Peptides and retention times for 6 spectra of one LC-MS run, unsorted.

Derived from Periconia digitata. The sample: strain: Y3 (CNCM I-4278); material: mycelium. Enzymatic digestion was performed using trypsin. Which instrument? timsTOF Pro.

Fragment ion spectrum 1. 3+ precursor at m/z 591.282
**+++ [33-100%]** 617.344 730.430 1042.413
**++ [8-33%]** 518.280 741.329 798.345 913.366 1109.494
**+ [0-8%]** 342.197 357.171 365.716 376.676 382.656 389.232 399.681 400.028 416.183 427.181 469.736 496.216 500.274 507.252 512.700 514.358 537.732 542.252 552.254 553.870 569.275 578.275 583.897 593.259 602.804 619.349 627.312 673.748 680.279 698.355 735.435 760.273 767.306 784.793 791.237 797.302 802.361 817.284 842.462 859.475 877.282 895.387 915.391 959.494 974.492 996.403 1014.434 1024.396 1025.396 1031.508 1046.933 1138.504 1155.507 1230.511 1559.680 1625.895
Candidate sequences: {"FVHANGDGDEIVEIEK": 0.99}
Fragment matches:
y5	617.344
b10	1042.413
y6	730.430
b9	913.366
y4	518.280
b7	741.329
b8	798.345
y7	859.475
b11	1155.507
y8	974.492
y4-18	500.274
b9-18	895.387
y9	1031.508
b10-18^2	512.700
y9-18^2	507.252
b10-17	1025.396
y3	389.232
internal-EIV	342.197
b10-18	1024.396
y7-17	842.462
y6^2	365.716
b5-17	552.254
b8^2	399.681
b5	569.275
RT (min): 22.3

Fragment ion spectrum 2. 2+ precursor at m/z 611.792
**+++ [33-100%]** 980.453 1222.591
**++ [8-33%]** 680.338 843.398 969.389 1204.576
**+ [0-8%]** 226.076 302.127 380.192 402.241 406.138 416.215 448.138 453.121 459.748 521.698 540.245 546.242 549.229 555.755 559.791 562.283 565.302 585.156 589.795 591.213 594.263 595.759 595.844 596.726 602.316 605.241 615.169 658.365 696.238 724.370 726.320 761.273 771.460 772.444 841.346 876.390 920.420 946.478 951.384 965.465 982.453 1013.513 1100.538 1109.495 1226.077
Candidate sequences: {"LEHYDYVGAR": 0.99}
Fragment matches:
y8	980.453
y7	843.398
y6	680.338
b3	380.192
y4	402.241
y5	565.302
b7	920.420
y9-18^2	546.242
y9	1109.495
RT (min): 12.5

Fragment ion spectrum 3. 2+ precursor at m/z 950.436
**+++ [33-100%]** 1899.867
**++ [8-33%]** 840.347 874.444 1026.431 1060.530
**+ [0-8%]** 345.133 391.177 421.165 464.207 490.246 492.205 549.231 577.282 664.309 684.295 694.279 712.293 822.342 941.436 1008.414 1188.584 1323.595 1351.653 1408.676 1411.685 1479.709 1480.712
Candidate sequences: {"FSDAAGYQWPLSSVDEK": 0.99}
Fragment matches:
precursor	1899.867
y8	874.444
b9	1026.431
y9	1060.530
b8	840.347
y12	1408.676
y10	1188.584
b7	712.293
b5	492.205
precursor-18^2	941.436
y6	664.309
y3	391.177
y11	1351.653
a7	684.295
y4	490.246
b8-18	822.342
b6	549.231
b12	1323.595
y5	577.282
y13 iso1	1480.712
b4	421.165
b7-18	694.279
y13	1479.709
b9-18	1008.414
RT (min): 33.3

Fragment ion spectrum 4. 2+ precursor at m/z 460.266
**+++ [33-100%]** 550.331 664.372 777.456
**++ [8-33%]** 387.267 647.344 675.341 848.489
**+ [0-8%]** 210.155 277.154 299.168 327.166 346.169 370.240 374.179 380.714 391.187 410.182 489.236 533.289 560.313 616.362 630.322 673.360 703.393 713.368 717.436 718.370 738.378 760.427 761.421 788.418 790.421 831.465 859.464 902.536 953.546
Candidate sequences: {"AALNYLVR": 0.99}
Fragment matches:
y5	664.372
y6	777.456
y4	550.331
y5-17	647.344
y3	387.267
y7	848.489
y6-17	760.427
y7-17	831.465
y3-17	370.240
internal-ALN	299.168
y6-17^2	380.714
internal-YL	277.154
RT (min): 23.0

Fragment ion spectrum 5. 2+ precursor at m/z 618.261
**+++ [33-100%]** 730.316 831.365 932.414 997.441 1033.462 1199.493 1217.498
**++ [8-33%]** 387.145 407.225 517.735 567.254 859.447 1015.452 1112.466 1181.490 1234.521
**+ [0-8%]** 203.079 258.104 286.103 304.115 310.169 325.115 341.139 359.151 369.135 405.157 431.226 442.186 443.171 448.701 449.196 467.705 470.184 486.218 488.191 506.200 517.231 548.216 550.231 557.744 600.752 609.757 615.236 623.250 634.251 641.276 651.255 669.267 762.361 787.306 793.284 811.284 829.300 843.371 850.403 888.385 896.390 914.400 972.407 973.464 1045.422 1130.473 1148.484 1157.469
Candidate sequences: {"SDTTTYC[+57.0215]PYK": 0.99}
Fragment matches:
y6	831.365
y7	932.414
y5	730.316
y8	1033.462
y4	567.254
y3	407.225
b4-18	387.145
y8-18	1015.452
y9-18	1130.473
b5-18	488.191
b7-18	811.284
y7-18	914.400
b6-18	651.255
y8^2	517.231
y4-17	550.231
y9	1148.484
b3	304.115
b3-18	286.103
b4	405.157
b5	506.200
b7	829.300
precursor-17^2	609.757
a6	641.276
y2	310.169
b6	669.267
RT (min): 12.4

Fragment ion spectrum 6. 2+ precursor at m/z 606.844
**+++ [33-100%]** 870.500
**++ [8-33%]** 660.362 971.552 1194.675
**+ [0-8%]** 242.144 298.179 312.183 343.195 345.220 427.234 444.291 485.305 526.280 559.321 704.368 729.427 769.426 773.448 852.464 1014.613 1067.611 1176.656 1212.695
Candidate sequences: {"AGLTPLTDVIGR": 0.99}
Fragment matches:
y8	870.500
y9	971.552
y6	660.362
y7	773.448
y5	559.321
b4	343.195
y10-17	1067.611
y8-17^2	427.234
y4	444.291
precursor	1212.695
y3	345.220
RT (min): 32.9